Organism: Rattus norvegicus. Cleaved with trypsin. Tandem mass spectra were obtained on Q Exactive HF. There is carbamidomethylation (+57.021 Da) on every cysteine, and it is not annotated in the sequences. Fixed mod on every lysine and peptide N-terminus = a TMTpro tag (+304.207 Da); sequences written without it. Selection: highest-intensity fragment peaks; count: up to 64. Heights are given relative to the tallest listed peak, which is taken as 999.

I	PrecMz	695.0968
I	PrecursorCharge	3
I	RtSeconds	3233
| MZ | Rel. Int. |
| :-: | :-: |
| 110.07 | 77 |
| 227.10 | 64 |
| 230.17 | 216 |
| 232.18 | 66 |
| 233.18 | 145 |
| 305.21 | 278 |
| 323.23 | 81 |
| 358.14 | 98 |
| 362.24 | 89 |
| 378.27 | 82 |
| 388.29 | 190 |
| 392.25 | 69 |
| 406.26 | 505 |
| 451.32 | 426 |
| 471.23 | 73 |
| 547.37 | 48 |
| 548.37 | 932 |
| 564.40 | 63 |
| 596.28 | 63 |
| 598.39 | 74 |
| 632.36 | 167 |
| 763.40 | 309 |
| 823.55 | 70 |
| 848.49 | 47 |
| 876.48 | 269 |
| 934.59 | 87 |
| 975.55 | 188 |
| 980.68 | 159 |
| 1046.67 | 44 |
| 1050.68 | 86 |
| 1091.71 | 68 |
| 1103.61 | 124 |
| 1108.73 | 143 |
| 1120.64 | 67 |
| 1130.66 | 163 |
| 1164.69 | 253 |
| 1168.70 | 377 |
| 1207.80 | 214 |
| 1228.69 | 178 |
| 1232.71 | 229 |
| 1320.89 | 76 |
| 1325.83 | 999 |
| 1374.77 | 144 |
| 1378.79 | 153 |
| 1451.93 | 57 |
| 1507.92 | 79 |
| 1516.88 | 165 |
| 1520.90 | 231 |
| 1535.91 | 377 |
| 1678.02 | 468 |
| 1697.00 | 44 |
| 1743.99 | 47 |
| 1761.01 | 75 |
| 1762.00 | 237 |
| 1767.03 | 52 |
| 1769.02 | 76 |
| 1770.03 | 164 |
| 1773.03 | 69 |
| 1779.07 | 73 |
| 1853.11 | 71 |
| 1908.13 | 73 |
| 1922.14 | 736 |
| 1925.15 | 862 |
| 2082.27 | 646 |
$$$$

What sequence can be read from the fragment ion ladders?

The precursor, m/z 695.0968 with charge state 3+, has neutral mass 2082.269 Da.

y series | from C-terminus | start H2O + H+ (19.018):
y1 451.32: +432.30 = K(+304.21)
y2 548.37: +97.05 = P
y3 980.68: +432.31 = K(+304.21)
y4 1108.73: +128.05 = Q
y5 1207.80: +99.07 = V
y6 1320.89: +113.09 = L/I
y7 1451.93: +131.04 = M
y9 1678.02: +226.09 = a gap (could be E + P, in either order)
Last y -> MH+ (whole peptide): 405.26 = T with the terminal +304.21

From the N-terminus, the b series, with one proton (1.007) as its origin:
b1 406.26: +405.25 = T with the terminal +304.21
b3 632.36: +226.10 = a gap (could be E + P, in either order)
b4 763.40: +131.04 = M
b5 876.48: +113.08 = L/I
b6 975.55: +99.07 = V
b7 1103.61: +128.06 = Q
b8 1535.91: +432.30 = K(+304.21)
From the final b ion to the whole peptide (MH+ minus water): 529.36 = a gap (could be K(+304.21) + P, in either order)

Together the steps give T(226.10 Da)MLVQKPK, with each open stretch written as its mass. Leu and Ile weigh the same, so both are written L.

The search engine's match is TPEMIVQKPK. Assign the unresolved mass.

226.10: PE, 226.095 by calculation
Peptide mass: 2082.269 Da (calculated).

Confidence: almost certain, 99%
Fragment matches: 305.21 intact tag, 358.14 internal PEM, 378.27 a_1, 406.26 b_1, 451.32 y_1, 471.23 internal PEMI, 548.37 y_2, 632.36 b_3, 763.40 b_4, 848.49 a_5, 876.48 b_5, 975.55 b_6, 980.68 y_3, 1091.71 y_4-NH3, 1103.61 b_7, 1108.73 y_4, 1207.80 y_5, 1320.89 y_6, 1451.93 y_7, 1507.92 a_8, 1535.91 b_8, 1678.02 y_9